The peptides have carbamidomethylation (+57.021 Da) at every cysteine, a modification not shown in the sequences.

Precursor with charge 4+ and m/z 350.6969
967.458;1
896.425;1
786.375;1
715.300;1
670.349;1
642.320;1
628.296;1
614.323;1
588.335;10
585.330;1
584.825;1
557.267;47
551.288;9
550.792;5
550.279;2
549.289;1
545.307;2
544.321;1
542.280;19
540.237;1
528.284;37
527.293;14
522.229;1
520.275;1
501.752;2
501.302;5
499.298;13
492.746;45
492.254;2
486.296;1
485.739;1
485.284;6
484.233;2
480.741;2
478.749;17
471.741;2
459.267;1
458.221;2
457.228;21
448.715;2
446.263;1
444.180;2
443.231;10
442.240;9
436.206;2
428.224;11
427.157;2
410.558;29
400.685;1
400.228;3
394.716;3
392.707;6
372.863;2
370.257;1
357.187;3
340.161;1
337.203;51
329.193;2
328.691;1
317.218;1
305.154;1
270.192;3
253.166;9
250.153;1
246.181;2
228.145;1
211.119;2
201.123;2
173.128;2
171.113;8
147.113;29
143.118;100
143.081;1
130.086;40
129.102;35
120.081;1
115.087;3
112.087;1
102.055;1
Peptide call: GILRGDDAREAVK - confident
Modifications: none
Monoisotopic mass: 1398.7579 Da
Precursor error: +0.4 ppm
Intensity explained: 53%
Backbone bonds with an ion: 9 of 12
Species: Homo sapiens
Neutral mass: 1398.758 Da
Order not fixed by the main ion series: G1-I2, G5-D6, A8-R9
Fragment matches:
147.113,y1+
246.181,y2+
317.218,y3+
446.263,y4+
337.203,y6++
394.716,y7++
480.741,y9++
372.863,y10+++
410.558,y11+++
171.113,b2+
542.280,b10++
129.102,y1-H2O+
130.086,y1-NH3+
585.330,y5-NH3+
328.691,y6-NH3++
550.279,y10-NH3++
143.118,a2+
228.145,int. AR
270.192,int. LR
357.187,int. ARE
428.224,int. AREA
442.240,int. LRGD
444.180,int. RGDD
102.055,Imm-E
112.087,Imm-R-NH3

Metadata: The sample analysed here came from Homo sapiens. Digest: trypsin. Ions fragmented via HCD.